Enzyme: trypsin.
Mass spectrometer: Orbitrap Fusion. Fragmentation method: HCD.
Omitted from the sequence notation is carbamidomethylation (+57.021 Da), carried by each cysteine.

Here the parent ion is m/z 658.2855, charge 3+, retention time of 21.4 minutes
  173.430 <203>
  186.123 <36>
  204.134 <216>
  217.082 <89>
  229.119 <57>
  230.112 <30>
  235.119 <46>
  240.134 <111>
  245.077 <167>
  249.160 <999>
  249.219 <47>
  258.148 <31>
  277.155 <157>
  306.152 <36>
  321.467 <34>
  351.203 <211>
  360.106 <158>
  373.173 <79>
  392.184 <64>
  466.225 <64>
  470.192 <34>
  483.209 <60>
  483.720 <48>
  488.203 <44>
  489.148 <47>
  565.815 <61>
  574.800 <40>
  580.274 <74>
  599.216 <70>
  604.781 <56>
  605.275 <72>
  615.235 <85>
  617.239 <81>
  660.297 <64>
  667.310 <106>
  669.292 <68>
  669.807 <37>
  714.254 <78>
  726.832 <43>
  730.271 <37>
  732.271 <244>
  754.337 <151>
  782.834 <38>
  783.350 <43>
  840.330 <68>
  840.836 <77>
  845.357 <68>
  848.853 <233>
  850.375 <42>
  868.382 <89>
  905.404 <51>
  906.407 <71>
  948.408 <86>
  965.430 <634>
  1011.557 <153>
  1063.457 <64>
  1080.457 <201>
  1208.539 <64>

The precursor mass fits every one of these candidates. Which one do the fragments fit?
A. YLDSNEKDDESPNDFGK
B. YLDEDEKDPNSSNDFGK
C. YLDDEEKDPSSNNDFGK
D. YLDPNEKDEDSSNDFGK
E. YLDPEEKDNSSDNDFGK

B.

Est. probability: 99%
Explained peaks:
- 249.160: a(2)
- 965.430: y(9)
- 848.853: y(15)^2
- 204.134: y(2)
- 351.203: y(3)
- 1080.457: y(10)
- 245.077: internal DE
- 360.106: internal DED
- 277.155: b(2)
- 754.337: y(7)
- 667.310: y(6)
- 217.082: internal DE-CO
- 868.382: y(8)
- 948.408: y(9)-NH3
- 615.235: internal PNSSND
- 373.173: internal DEK
- 840.836: y(15)-NH3^2 M+1
- 580.274: y(5)
- 669.292: y(12)^2
- 840.330: y(15)-NH3^2
- 660.297: y(12)-H2O^2
- 392.184: b(3)
- 1208.539: y(11)
- 466.225: y(4)
- 229.119: internal LD
- 604.781: y(11)^2
- 905.404: y(16)^2
- 489.148: internal DEDE
- 488.203: internal DEKD
- 850.375: y(8)-H2O
- 782.834: y(14)-NH3^2
- 186.123: y(2)-H2O